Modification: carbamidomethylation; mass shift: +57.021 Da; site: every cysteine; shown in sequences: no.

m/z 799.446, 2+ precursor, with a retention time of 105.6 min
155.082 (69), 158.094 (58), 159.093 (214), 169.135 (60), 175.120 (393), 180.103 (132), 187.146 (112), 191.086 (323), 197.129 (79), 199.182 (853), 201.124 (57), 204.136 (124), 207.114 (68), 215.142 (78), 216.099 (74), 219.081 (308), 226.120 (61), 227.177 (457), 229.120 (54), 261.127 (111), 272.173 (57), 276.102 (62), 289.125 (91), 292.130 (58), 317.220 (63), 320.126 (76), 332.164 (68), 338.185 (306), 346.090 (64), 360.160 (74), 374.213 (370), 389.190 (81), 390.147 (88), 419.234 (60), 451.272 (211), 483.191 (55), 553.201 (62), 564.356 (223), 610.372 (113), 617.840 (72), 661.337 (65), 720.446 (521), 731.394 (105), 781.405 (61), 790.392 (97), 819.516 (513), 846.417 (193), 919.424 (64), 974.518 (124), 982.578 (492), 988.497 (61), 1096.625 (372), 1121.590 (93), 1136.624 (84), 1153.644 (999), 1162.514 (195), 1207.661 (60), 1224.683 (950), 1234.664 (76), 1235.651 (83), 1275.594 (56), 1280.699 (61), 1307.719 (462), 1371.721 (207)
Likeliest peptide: LIM(ox)AGNYVK(fo)IIYR
Estimated probability: 45%
Competing matches: LIM(ox)AGNYVK(fo)LIYR (confidence 45%)
Mass alone cannot separate the I and L versions.
Measured neutral mass: 1596.877 Da
Assignments under the best match: 175.12 = y1+, 338.19 = y2+, 451.27 = y3+, 564.36 = y4+, 720.45 = y5+, 819.52 = y6+, 982.58 = y7+, 1096.63 = y8+, 1153.64 = y9+, 1224.68 = y10+, 1371.72 = y11+, 227.18 = b2+, 374.21 = b3+, 158.09 = y1-NH3+, 1136.62 = y9-NH3+, 1207.66 = y10-NH3+, 1307.72 = y11-CH4SO+, 199.18 = a2+, 191.09 = internal M(ox)A-CO, 219.08 = internal M(ox)A, 261.13 = internal IM(ox), 276.10 = internal M(ox)AG, 389.19 = internal IM(ox)AG, 390.15 = internal M(ox)AGN, 419.23 = internal YVK(fo)

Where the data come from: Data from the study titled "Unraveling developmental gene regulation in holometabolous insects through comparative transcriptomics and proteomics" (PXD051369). Biological source: Bombyx mori. Conditions of this sample: material: whole animal; time: egg, freshly laid (white); stage: egg. Proteins were cut into peptides with trypsin. The fragmentation method was HCD, and the measurements were made on Orbitrap Exploris 480.